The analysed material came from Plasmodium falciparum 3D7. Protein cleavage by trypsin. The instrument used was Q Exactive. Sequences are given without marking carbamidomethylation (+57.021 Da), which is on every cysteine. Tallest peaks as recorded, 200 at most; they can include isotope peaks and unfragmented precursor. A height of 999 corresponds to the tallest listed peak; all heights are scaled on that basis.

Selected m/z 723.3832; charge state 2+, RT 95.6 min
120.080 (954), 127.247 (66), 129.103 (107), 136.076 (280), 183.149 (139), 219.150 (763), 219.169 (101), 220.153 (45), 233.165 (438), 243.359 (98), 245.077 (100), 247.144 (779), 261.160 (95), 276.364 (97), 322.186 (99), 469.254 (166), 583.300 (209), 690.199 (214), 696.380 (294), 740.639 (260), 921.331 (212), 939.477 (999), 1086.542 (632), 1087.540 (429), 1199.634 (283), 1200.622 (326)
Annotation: 322.186 y2 +FR, 469.254 y3 +F, 583.300 y4 +N, 696.380 y5 +I, 939.477 y7 +NE, 1086.542 y8 +F, 1199.634 y9 +I, 247.144 b2 +VF, 219.150 a2, 233.165 internal FI-CO, 261.160 internal FI, 120.080 imm. F, 220.153 a2 13C, 1087.540 y8 13C
Sequence: VFIFNEINFFR
ID confidence: 99%
Theoretical neutral mass: 1444.7503 Da | Mass error: +1.1 ppm | Share of listed intensity explained: 76% | Cleavages seen: 7 of 10 | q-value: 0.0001